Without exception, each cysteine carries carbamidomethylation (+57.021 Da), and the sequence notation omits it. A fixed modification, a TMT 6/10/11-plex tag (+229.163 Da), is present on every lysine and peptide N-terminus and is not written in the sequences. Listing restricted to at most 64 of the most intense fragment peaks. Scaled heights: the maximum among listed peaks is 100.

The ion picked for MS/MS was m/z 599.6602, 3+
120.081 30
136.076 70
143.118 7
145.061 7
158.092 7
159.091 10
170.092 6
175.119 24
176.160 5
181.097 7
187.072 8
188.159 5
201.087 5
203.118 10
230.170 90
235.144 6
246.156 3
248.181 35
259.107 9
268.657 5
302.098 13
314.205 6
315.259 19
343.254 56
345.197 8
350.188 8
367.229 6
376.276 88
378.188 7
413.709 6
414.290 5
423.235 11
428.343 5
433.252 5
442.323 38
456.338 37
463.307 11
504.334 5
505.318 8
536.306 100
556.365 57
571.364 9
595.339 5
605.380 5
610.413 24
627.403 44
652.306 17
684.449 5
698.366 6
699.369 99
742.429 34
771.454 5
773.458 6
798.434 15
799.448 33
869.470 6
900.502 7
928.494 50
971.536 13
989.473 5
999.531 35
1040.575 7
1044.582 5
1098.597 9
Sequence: LVNAN[+0.9840]GEAVYCK (prob. 99%)
Modified residues: deamidation on N5 | Molecular formula: C73[13C]8H131N17[15N]2O24S | Theoretical neutral mass: 1795.9544 Da | Precursor mass error: +2.4 ppm | Bond coverage: 11 of 11 | Precursor neutral mass: 1795.959 Da | Order not shown by the fragments: none
Ions assigned: {"y2": 536.31, "y3": 699.37, "intact tag": 230.17, "y1": 376.28, "imm(Y)": 136.08, "b3": 556.37, "b1": 343.25, "b7": 928.49, "b4": 627.40, "b2": 442.32, "b8": 999.53, "b5": 742.43, "b6": 799.45, "a1": 315.26, "y4": 798.43, "a8": 971.54, "internal-N[+0.9840]GE": 302.10, "b9": 1098.60, "internal-AN[+0.9840]": 187.07, "y3^2+": 350.19, "a7": 900.50, "y5": 869.47, "internal-EA": 201.09, "y2^2+": 268.66, "a6": 771.45}

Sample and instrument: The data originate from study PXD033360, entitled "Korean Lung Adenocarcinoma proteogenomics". Species of origin: Homo sapiens. The digestion used trypsin. Fragment spectra were generated by HCD and measured on Q Exactive.